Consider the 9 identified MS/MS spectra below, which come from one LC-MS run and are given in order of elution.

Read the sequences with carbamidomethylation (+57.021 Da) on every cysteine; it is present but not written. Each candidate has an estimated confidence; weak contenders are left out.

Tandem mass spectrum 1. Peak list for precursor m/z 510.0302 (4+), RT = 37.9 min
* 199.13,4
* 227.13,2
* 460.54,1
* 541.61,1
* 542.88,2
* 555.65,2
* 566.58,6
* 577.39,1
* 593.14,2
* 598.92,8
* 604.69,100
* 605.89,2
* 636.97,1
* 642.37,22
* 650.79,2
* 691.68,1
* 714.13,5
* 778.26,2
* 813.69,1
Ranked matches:
- IINAAKGSSNSYAIKKKDE - 90%
Explained intensity: 71%
Bond coverage: 4 of 18
Order not fixed by the main ion series: A5-K6, G7-E19
Fragment matches:
| m/z | ion |
|---|---|
| 604.69 | y17+++ |
| 566.58 | y16+++ |
| 714.13 | y13++ |
| 199.13 | a2 |
| 542.88 | y15+++ |

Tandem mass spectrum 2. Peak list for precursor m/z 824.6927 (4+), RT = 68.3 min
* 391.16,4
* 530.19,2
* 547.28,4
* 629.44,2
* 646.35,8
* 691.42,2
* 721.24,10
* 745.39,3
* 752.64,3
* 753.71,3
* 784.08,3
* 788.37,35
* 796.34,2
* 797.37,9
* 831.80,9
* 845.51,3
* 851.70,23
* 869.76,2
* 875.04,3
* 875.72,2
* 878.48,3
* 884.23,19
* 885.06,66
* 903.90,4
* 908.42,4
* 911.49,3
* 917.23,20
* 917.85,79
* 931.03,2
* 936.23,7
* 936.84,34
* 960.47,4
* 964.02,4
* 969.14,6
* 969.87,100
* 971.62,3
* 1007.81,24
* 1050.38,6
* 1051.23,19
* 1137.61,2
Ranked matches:
- TASAHLKGGAKRVIISAPSKDAPMYVVGVNEE - 90%
Explained intensity: 14%
Bond coverage: 6 of 31
Protein's organism: Schizosaccharomyces pombe
Order not fixed by the main ion series: T1-A17, P18-M24, G28-V29, N30-E32
Fragment matches:
| m/z | ion |
|---|---|
| 917.23 | b27+++ |
| 884.23 | b26+++ |
| 831.80 | b17++ |
| 646.35 | y6 |
| 908.42 | y8 |
| 547.28 | y5 |
| 391.16 | y3 |
| 745.39 | y7 |
| 530.19 | y5-NH3 |
| 691.42 | b7-H2O |

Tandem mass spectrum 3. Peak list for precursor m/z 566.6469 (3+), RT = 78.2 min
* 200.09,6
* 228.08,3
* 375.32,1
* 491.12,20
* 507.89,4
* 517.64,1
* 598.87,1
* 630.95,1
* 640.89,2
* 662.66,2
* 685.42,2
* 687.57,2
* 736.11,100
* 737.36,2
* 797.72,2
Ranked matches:
- NIPIVLCGNKVDVKE - 90%
Explained intensity: 87%
Bond coverage: 1 of 14
Protein's organism: Schizosaccharomyces pombe
Order not fixed by the main ion series: N1-I2, P3-E15
Fragment matches:
| m/z | ion |
|---|---|
| 736.11 | y13++ |
| 491.12 | y13+++ or b9++ |
| 200.09 | a2 |
| 228.08 | b2 |

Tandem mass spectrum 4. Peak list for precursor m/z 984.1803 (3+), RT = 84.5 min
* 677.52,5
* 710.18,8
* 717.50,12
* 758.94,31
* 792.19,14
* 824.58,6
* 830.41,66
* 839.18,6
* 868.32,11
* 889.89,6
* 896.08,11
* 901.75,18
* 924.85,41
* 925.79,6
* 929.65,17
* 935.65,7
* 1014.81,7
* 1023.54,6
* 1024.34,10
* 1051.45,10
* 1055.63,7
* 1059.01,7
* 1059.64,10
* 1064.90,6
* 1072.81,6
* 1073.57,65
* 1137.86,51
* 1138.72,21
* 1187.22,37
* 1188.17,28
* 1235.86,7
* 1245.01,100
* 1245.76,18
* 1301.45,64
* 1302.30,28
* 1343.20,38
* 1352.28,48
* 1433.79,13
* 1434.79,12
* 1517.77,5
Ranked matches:
- AIQKVFARQIYDSRGNPTVEVDLTTE - 90%
Explained intensity: 56%
Bond coverage: 10 of 25
Protein's organism: Schizosaccharomyces pombe
Order not fixed by the main ion series: A1-D12, S13-R14, G15-N16, P17-T18, T25-E26
Fragment matches:
| m/z | ion |
|---|---|
| 1245.01 | b22++ |
| 1073.57 | b19++ |
| 1301.45 | b23++ |
| 1137.86 | b20++ |
| 924.85 | b16++ |
| 1187.22 | b21++ |
| 758.94 | b20+++ |
| 901.75 | b24+++ |
| 792.19 | b21+++ |
| 1433.79 | b12 |
| 1434.79 | b12 isotope |
| 717.50 | b12++ |
| 1235.86 | b22-H2O++ |
| 839.18 | b14++ |
| 1023.54 | b18++ |
| 1517.77 | y14 |
| 677.52 | y6 |

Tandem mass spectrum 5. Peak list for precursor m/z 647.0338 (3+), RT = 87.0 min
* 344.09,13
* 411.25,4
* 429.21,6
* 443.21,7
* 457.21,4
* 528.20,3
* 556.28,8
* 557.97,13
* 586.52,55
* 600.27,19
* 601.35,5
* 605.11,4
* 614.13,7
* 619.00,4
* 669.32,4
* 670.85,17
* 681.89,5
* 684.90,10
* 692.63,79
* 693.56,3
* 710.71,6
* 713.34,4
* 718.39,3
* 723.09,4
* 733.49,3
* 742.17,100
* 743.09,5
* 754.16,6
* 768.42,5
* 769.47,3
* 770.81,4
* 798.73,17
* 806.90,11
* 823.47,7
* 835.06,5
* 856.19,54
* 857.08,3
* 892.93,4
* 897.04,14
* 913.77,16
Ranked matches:
- IDDIVLVGGSTRIPKVQE - 99%
Explained intensity: 77%
Bond coverage: 10 of 17
Protein's organism: Schizosaccharomyces pombe
Order not fixed by the main ion series: G9-R12, P14-E18
Fragment matches:
| m/z | ion |
|---|---|
| 742.17 | y14++ |
| 692.63 | y13++ |
| 586.52 | y11++ |
| 856.19 | y16++ |
| 600.27 | y5 |
| 798.73 | y15++ |
| 670.85 | b13++ |
| 913.77 | y17++ |
| 557.97 | y10++ |
| 344.09 | b3 |
| 556.28 | b5 |
| 768.42 | b7 |
| 601.35 | y5 isotope |
| 713.34 | y6 |
| 669.32 | b6 |
| 457.21 | b4 |
| 769.47 | b7 isotope |

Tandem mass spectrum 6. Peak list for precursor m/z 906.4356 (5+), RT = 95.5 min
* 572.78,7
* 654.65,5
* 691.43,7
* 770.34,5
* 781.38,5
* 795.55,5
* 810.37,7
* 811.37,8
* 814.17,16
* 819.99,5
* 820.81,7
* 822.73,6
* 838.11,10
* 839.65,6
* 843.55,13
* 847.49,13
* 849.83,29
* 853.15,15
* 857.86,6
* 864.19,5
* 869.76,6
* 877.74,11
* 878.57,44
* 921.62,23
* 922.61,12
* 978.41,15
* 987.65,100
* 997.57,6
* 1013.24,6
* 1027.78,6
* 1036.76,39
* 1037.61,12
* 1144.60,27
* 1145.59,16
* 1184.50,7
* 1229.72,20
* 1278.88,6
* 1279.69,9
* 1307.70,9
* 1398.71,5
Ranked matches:
- ATYNSIMKCDVDIRKDLYGNVVMSGGTTMYPGIADRMQKE - 90%
Explained intensity: 31%
Bond coverage: 10 of 39
Protein's organism: Schizosaccharomyces pombe
Order not fixed by the main ion series: A1-M7, K8-D10, V11-D12, I13-V21, S24-T27, T28-M29, P31-D35, R36-E40
Fragment matches:
| m/z | ion |
|---|---|
| 1036.76 | y19++ |
| 1144.60 | y10 |
| 921.62 | y17++ |
| 1145.59 | y10 isotope |
| 853.15 | b22+++ |
| 1307.70 | y11 |
| 572.78 | y10++ |
| 691.43 | y5 |
| 1184.50 | b10 |
| 1278.88 | b22++ |
| 781.38 | b7 |
| 770.34 | y13++ |
| 1398.71 | b12 |

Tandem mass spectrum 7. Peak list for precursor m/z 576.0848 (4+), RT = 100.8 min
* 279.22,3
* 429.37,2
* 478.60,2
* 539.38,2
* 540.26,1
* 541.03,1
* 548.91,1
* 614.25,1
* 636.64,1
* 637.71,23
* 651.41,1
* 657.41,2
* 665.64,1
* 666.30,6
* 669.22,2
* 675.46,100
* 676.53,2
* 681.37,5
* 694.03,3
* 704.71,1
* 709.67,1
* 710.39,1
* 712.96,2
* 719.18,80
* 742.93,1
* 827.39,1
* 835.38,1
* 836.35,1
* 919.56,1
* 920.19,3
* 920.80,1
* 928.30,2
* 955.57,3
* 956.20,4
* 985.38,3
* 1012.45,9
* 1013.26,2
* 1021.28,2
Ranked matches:
- GKALLKVVMRKFLPAADALME - 90%
Explained intensity: 81%
Bond coverage: 5 of 20
Protein's organism: Schizosaccharomyces pombe
Order not fixed by the main ion series: G1-M9, R10-D17
Fragment matches:
| m/z | ion |
|---|---|
| 675.46 | b19+++ |
| 719.18 | b20+++ |
| 637.71 | b18+++ |
| 1012.45 | b19++ |
| 681.37 | y12++ |
| 279.22 | y2 |
| 955.57 | b18++ |
| 920.19 | b17++ |

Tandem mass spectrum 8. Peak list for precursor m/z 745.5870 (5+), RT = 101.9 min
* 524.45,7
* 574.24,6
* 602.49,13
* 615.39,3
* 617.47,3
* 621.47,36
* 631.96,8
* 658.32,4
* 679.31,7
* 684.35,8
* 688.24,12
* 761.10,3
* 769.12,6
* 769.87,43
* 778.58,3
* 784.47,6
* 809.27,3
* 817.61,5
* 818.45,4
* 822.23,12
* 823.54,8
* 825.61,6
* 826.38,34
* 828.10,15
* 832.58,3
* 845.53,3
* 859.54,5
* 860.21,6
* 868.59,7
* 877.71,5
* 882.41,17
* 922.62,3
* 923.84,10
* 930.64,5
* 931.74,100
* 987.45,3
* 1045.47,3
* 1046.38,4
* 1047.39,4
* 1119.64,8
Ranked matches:
- SLTDPSYKQQILIFTQPLIGNYGVPDCKKRDE - 90%
Explained intensity: 31%
Bond coverage: 7 of 31
Protein's organism: Schizosaccharomyces pombe
Order not fixed by the main ion series: S1-I11, I13-F14, T15-Q16, I19-Y22, G23-E32
Fragment matches:
| m/z | ion |
|---|---|
| 621.47 | y16+++ |
| 826.38 | y14++ |
| 882.41 | y15++ |
| 602.49 | y10++ |
| 688.24 | b12++ |
| 822.23 | y21+++ |
| 923.84 | b16-H2O++ or b16-NH3++ |
| 1045.47 | y18++ |

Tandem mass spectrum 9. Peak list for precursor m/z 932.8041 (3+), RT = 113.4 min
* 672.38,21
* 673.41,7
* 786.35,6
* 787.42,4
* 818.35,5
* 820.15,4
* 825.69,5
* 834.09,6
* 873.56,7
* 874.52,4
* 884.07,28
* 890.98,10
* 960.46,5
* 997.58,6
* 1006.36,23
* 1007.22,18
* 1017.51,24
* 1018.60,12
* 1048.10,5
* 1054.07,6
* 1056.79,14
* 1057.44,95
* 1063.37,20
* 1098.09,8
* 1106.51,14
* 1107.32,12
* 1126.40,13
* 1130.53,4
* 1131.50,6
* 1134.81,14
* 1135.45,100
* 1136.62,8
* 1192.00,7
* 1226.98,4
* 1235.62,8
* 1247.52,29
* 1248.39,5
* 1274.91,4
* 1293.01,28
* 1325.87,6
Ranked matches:
- VLDSLGVTMDNFRFALGSSNPSALRE - 90%
Explained intensity: 69%
Bond coverage: 11 of 25
Protein's organism: Schizosaccharomyces pombe
Order not fixed by the main ion series: V1-L2, D3-L5, T8-A15, P21-L24, R25-E26
Fragment matches:
| m/z | ion |
|---|---|
| 1135.45 | y21++ |
| 1057.44 | y19++ |
| 1247.52 | b24++ |
| 1293.01 | y24++ |
| 1017.51 | y10 |
| 1006.36 | b19++ or y18++ |
| 672.38 | y6 |
| 1063.37 | b20++ |
| 1106.51 | y20++ |
| 1018.60 | y10 isotope |
| 673.41 | y6 isotope |
| 873.56 | y8 |
| 786.35 | y7 |
| 1054.07 | b20-H2O++ |
| 834.09 | b15++ |
| 960.46 | y9 |
| 1048.10 | y19-H2O++ |
| 874.52 | y8 isotope |
| 1130.53 | y11 |

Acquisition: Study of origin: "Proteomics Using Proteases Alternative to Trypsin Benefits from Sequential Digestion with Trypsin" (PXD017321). The sample under study is from Schizosaccharomyces pombe OY26. The study compares proteases alternative to trypsin (elastase, AspN, GluC, chymotrypsin, proteinase K), alone or in sequential digestion with trypsin, for protein identification and sequence coverage in fission yeast whole cell lysates. The runs deposited here are replicate digests of one lysate with AspN or GluC. The peptides come from proteins digested with Glu-C. Measured on LTQ Orbitrap Elite (CID). Expect fragment mass errors of up to 0.5 m/z.